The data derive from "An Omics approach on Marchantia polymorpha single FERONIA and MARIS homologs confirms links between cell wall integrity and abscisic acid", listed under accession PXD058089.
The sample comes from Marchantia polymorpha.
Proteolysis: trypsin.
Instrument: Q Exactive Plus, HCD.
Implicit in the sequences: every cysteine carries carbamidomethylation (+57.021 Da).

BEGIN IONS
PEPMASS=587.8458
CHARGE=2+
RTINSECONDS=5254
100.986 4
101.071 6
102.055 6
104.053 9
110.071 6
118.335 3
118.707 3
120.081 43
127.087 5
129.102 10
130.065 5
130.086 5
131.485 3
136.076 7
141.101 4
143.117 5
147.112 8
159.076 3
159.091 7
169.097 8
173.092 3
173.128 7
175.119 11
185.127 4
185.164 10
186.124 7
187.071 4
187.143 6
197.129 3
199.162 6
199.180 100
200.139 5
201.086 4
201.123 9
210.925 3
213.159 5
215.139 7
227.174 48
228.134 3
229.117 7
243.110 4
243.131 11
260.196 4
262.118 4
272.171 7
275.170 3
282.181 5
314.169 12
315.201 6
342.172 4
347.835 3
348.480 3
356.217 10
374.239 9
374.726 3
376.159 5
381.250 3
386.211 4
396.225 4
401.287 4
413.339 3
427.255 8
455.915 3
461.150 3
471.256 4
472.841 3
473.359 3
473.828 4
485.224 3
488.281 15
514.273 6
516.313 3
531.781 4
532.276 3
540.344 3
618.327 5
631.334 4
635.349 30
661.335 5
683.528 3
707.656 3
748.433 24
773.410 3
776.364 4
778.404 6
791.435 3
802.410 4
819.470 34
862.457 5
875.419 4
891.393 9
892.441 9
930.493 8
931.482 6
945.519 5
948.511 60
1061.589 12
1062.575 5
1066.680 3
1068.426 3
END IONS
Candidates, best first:
#1 LLEALFNNLK, probability 99%
Mods: none
Precursor error: +1.1 ppm
Intensity explained: 60%
Cleavages seen: 9 of 9
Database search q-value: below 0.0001
Measured neutral mass: 1173.677 Da
Order taken from the database: none
Annotated peaks: a2 at 199.180, y8 at 948.511, b2 at 227.174, Imm-F at 120.081, y7 at 819.470, y5 at 635.349, y6 at 748.433, y4 at 488.281, y9 at 1061.589, internal LEA at 314.169, internal LE at 243.131, y1-H2O at 129.102, b3 at 356.217, y3 at 374.239, y1 at 147.112, b4 at 427.255, internal LE-CO at 215.139, y8-NH3 at 931.482, Imm-E at 102.055, y1-NH3 at 130.086, internal NL-CO at 200.139, internal FNN at 376.159, y5-NH3 at 618.327, y2 at 260.196, internal AL at 185.127, internal FN at 262.118, y4-NH3 at 471.256, internal EA at 201.086, internal NL at 228.134, internal EA-CO at 173.092